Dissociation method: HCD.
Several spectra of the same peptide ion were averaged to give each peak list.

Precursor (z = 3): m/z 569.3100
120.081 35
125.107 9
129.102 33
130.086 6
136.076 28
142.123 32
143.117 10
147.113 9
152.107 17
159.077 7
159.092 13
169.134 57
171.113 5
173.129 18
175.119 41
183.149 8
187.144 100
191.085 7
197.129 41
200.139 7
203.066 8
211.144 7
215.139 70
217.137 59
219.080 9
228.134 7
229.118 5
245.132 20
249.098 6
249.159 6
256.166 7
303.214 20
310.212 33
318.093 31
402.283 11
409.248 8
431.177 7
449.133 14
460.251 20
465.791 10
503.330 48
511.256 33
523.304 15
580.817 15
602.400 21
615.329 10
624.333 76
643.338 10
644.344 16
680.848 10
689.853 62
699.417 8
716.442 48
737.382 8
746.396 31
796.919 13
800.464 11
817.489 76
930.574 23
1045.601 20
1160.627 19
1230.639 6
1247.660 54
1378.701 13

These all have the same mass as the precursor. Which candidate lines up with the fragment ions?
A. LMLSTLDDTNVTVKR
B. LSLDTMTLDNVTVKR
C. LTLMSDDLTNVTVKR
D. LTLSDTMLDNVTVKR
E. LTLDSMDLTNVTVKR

The answer is LTLMSDDLTNVTVKR, option C.

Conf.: 99%
Assigned peaks: 175.119 y1, 303.214 y2, 402.283 y3, 503.330 y4, 602.400 y5, 716.442 y6, 817.489 y7, 409.248 y7 2+, 930.574 y8, 465.791 y8 2+, 1045.601 y9, 523.304 y9 2+, 1160.627 y10, 580.817 y10 2+, 1247.660 y11, 624.333 y11 2+, 1378.701 y12, 689.853 y12 2+, 746.396 y13 2+, 796.919 y14 2+, 215.139 b2, 699.417 y6-NH3, 800.464 y7-NH3, 1230.639 y11-NH3, 615.329 y11-H2O 2+, 680.848 y12-H2O 2+, 197.129 b2-H2O, 310.212 b3-H2O, 187.144 a2, 191.085 int. MS-CO, 203.066 int. SD, 217.137 int. LM-CO, 219.080 int. MS, 229.118 int. DL, 245.132 int. LM, 318.093 int. SDD, 431.177 int. SDDL, 449.133 int. MSDD